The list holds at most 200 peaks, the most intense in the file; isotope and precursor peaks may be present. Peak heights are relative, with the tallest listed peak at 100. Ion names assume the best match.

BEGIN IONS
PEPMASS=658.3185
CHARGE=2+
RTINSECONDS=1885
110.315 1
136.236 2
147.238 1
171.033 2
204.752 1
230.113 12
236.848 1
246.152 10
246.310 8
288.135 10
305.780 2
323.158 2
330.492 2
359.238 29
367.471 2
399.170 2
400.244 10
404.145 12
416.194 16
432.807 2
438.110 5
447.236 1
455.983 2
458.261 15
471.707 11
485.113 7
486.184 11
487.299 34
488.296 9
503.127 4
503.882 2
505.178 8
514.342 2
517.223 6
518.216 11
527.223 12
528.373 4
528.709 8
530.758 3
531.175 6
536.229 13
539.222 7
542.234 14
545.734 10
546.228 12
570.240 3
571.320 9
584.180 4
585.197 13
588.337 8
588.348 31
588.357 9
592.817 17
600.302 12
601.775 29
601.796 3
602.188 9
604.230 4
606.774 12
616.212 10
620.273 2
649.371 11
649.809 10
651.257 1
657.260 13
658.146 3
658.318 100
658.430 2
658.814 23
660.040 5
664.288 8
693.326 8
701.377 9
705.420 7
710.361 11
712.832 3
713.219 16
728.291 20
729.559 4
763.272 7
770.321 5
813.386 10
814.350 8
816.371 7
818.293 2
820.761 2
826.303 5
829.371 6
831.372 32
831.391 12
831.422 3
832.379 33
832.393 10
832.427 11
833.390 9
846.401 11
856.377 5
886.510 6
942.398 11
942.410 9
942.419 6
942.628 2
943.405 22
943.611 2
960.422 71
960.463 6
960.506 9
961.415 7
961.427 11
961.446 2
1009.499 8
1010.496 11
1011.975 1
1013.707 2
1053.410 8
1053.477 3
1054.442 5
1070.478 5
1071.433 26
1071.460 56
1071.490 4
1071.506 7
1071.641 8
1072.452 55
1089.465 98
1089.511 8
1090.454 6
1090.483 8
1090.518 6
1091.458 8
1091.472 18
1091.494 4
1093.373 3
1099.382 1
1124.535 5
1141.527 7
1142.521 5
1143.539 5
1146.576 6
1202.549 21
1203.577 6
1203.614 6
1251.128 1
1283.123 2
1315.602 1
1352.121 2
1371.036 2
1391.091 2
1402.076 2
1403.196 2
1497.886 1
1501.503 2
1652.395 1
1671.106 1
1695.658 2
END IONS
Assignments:
- 246.152: y2 +AR
- 359.238: y3 +L
- 487.299: y4 +Q
- 588.348: y5 +T
- 831.372: y6 +Y[Phospho]
- 416.194: y6^2
- 960.422: y7 +E
- 1089.465: y8 +E
- 1202.549: y9 +L
- 601.775: y9^2
- 728.291: b5
- 1070.478: b8 +TQL
- 1141.527: b9 +A
- 571.320: y5-17
- 814.350: y6-17
- 942.410: y7-18
- 943.405: y7-17
- 471.707: y7-18^2
- 1071.460: y8-18
- 536.229: y8-18^2
- 649.809: prec-17^2
- 658.318: prec^2
- 230.113: int TQ
- 602.188: int EY[Phospho]TQ
- 658.814: prec^2+i
- 832.379: y6+i
- 1071.490: b8+i
- 1142.521: b9+i
Putative peptide: LLEEY[Phospho]TQLAR
ID confidence: almost certain, 99%
Formula: C55H91N14O21P; Share of listed intensity explained: 47%; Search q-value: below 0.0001; Taxon: Homo sapiens; Stretches of unproven order: none

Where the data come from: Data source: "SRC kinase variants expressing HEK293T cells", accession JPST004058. The sample is from Homo sapiens. Recorded for this sample: strain: HEK293T; material: cell lysate; extract: TiO2 phosphopeptide enrichment. The sample was digested using trypsin.